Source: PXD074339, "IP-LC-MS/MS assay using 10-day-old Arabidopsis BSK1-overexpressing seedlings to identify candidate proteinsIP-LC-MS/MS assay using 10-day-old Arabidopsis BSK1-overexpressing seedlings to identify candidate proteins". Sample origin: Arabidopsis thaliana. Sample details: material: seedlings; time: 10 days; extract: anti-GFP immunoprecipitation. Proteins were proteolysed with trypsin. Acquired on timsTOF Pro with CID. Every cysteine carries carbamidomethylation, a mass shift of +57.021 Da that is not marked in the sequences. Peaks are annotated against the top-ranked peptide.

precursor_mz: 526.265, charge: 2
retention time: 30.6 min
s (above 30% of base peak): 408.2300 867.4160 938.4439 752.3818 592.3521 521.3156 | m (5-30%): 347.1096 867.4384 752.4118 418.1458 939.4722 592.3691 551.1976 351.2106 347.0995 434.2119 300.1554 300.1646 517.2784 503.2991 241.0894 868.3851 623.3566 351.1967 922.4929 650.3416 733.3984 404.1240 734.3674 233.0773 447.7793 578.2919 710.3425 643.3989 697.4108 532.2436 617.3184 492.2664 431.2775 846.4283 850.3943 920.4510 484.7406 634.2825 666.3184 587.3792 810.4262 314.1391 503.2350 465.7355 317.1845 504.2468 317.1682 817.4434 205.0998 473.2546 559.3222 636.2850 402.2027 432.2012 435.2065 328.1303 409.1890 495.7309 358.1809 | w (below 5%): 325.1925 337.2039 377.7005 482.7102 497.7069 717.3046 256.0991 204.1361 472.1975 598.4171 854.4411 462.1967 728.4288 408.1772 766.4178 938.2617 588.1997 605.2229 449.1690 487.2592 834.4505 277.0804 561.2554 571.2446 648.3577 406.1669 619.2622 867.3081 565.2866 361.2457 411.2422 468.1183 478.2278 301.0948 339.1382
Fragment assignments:
204.1361: y(2) +GK
351.1967: y(3) +F
408.2300: y(4) +G
521.3156: y(5) +I
592.3521: y(6) +A
752.3818: y(7) +C
867.4160: y(8) +D
434.2119: y(8) 2+
938.4439: y(9) +A
300.1554: b(3) +LAD
850.3943: y(8)-NH3
920.4510: y(9)-H2O
205.0998: int(GF)
418.1458: int(ADCA)
Assignment: LADCAIGFGK - 0.99
Matched intensity: 46%
Backbone bonds with an ion: 8 of 9
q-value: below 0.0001
Residues whose order the peaks leave open: G9-K10